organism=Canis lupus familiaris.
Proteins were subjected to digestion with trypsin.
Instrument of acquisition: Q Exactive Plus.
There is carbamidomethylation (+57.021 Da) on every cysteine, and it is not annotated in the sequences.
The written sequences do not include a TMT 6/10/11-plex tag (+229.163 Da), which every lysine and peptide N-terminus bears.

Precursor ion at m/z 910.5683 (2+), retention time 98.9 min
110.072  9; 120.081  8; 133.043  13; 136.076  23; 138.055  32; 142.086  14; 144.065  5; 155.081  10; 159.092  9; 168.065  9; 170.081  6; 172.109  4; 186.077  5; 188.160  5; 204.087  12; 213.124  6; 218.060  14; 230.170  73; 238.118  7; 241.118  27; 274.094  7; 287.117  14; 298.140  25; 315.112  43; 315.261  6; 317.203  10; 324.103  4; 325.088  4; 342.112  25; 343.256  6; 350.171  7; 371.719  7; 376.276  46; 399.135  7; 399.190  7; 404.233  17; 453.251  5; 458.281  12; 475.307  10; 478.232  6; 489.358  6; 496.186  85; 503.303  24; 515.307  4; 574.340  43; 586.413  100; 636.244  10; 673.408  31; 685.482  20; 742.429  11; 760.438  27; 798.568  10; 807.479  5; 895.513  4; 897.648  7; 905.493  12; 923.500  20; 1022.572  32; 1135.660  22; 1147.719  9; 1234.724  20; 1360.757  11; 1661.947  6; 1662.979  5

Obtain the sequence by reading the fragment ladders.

The precursor at m/z 910.5683 with charge 2+ has a neutral mass of 1819.122 Da.

Stepping through the y ions from the C-terminus, beginning from water plus a proton (19.018):
y1 376.276: +357.258 = K(+229.16)
y2 489.358: +113.082 = L/I
y3 586.413: +97.055 = P
y4 685.482: +99.069 = V
y5 798.568: +113.086 = L/I
y6 897.648: +99.080 = V
Last y -> MH+ (whole peptide): 922.48 = a gap, left open

b ladder from the N-terminus, baseline proton = 1.007:
b1 317.203: +316.196 = S with the terminal +229.16
b2 404.233: +87.030 = S
b3 503.303: +99.070 = V
b4 574.340: +71.037 = A
b5 673.408: +99.068 = V
b6 760.438: +87.030 = S
b7 923.500: +163.062 = Y
b8 1022.572: +99.072 = V
b9 1135.660: +113.088 = L/I
b10 1234.724: +99.064 = V
From the final b ion to the full peptide (MH+, water subtracted): 567.39 = a gap, left open

Calculated mass 1819.122 Da; matched peptide SSVAVSYVIVPLK. Telling L from I takes more than these masses.

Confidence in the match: 0.99
Ions assigned:
| m/z | ion |
|---|---|
| 586.413 | y3 |
| 230.170 | whole tag |
| 376.276 | y1 |
| 574.340 | b4 |
| 1022.572 | b8 |
| 673.408 | b5 |
| 760.438 | b6 |
| 503.303 | b3 |
| 136.076 | imm(Y) |
| 1135.660 | b9 |
| 923.500 | b7 |
| 685.482 | y4 |
| 1234.724 | b10 |
| 404.233 | b2 |
| 905.493 | b7-H2O |
| 742.429 | b6-H2O |
| 798.568 | y5 |
| 475.307 | a3 |
| 317.203 | b1 |
| 1147.719 | y8 |
| 350.171 | internal VSY |
| 897.648 | y6 |
| 489.358 | y2 |
| 895.513 | a7 |